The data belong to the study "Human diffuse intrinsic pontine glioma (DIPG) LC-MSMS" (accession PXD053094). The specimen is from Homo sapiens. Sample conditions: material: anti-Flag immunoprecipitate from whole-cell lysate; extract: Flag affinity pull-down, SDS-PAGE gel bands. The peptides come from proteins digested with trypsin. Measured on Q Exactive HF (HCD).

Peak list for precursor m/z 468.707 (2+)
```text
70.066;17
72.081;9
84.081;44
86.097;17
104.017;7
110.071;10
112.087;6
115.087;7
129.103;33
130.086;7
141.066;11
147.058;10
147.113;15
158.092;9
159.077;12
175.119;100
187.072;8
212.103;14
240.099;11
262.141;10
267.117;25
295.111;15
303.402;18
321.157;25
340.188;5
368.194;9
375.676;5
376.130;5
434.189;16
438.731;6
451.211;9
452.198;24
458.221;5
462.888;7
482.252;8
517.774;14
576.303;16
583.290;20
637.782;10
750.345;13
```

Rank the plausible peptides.
ADC[Propionamide]SNIDK (confidence 99%)

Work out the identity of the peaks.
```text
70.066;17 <?>
72.081;9 <?>
84.081;44 <imm(K-NH3)>
86.097;17 <imm(L/I)>
104.017;7 <?>
110.071;10 <?>
112.087;6 <?>
115.087;7 <?>
129.103;33 <y1-H2O>
130.086;7 <y1-NH3>
141.066;11 <?>
147.058;10 <?>
147.113;15 <y1>
158.092;9 <?>
159.077;12 <a2>
175.119;100 <?>
187.072;8 <b2>
212.103;14 <?>
240.099;11 <?>
262.141;10 <y2>
267.117;25 <?>
295.111;15 <?>
303.402;18 <?>
321.157;25 <?>
340.188;5 <?>
368.194;9 <?>
375.676;5 <y6++>
376.130;5 <?>
434.189;16 <?>
438.731;6 <?>
451.211;9 <?>
452.198;24 <?>
458.221;5 <?>
462.888;7 <?>
482.252;8 <?>
517.774;14 <?>
576.303;16 <y5>
583.290;20 <?>
637.782;10 <?>
750.345;13 <y6>
```

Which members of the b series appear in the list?
b2.

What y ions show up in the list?
y1, y2, y5 and y6.

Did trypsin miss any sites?
Missed sites: 0.